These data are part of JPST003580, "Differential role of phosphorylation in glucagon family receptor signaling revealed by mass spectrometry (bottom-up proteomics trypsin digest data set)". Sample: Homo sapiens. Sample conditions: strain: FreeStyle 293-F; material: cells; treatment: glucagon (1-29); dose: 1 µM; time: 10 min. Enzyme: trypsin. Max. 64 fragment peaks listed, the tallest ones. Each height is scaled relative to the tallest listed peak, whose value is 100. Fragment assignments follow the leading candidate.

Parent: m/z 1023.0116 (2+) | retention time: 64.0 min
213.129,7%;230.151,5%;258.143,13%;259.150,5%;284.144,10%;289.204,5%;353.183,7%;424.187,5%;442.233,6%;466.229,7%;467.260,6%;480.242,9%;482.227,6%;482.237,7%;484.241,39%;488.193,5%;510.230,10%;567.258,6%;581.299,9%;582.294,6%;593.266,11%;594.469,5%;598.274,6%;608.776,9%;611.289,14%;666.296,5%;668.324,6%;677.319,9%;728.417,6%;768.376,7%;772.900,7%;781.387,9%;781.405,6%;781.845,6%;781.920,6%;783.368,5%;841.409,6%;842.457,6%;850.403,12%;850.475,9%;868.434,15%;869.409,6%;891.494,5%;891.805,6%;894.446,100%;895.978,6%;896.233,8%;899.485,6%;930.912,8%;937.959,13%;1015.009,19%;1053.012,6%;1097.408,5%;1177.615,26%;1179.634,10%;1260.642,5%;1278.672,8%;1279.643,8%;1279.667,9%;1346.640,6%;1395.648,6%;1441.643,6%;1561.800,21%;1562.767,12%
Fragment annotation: 480.242 -> y4, 850.475 -> y8, 1177.615 -> y11, 1278.672 -> y12, 1561.800 -> y14, 781.405 -> y14++, 894.446 -> y16++, 937.959 -> y17++, 258.143 -> b2, 484.241 -> b4, 581.299 -> b5, 868.434 -> b7, 467.260 -> y9-H2O++, 1260.642 -> y12-H2O, 772.900 -> y14-NH3++, 466.229 -> b4-H2O, 850.403 -> b7-H2O, 230.151 -> a2, 611.289 -> internal PEPWT, 1279.667 -> y12 isotope
Proposed sequence: (+57.02)-LSPEPWTPETGLVTDAFK 40%
Measured neutral mass: 2044.009 Da